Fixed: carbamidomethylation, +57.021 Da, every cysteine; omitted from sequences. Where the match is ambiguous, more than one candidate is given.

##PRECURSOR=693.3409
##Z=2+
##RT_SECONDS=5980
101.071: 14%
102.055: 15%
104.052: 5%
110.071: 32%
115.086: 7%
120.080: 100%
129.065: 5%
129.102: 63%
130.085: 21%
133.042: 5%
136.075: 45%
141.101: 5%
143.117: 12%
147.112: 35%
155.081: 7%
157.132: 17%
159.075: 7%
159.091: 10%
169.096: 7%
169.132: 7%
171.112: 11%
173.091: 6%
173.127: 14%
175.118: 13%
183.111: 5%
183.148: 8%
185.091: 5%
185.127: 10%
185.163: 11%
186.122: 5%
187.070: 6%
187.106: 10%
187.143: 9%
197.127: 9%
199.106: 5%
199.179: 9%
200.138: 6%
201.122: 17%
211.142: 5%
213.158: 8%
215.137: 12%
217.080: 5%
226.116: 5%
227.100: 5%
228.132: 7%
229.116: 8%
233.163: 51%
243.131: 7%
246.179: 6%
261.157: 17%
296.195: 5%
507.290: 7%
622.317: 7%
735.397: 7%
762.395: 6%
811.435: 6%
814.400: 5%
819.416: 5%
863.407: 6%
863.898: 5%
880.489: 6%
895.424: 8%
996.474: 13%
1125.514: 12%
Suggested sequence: FLETCLDNFVK
Match confidence: high, 99%
Mods: only the fixed ones
Formula: C63H96N14O19S
Monoisotopic mass: 1384.6697 Da
Explained intensity: 45%
Bonds covered: 8 of 10
Measured neutral mass: 1384.667 Da
Residues the ladder does not order: F1-L2, N8-F9
Matched peaks:
102.055 → immonium E
120.080 → immonium F
129.102 → y1-H2O
130.085 → y1-NH3
133.042 → immonium C(cam)
147.112 → y1
233.163 → a2
246.179 → y2
261.157 → b2
507.290 → y4
622.317 → y5
735.397 → y6
895.424 → y7
996.474 → y8
1125.514 → y9

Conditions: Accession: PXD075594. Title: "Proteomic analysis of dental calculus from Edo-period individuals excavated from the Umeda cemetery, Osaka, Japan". Conditions of this sample: organism: Homo sapiens; material: dental calculus (archaeological). Digestion was done with trypsin. The peptide ions were fragmented by HCD; the mass spectrometer was Q Exactive Plus.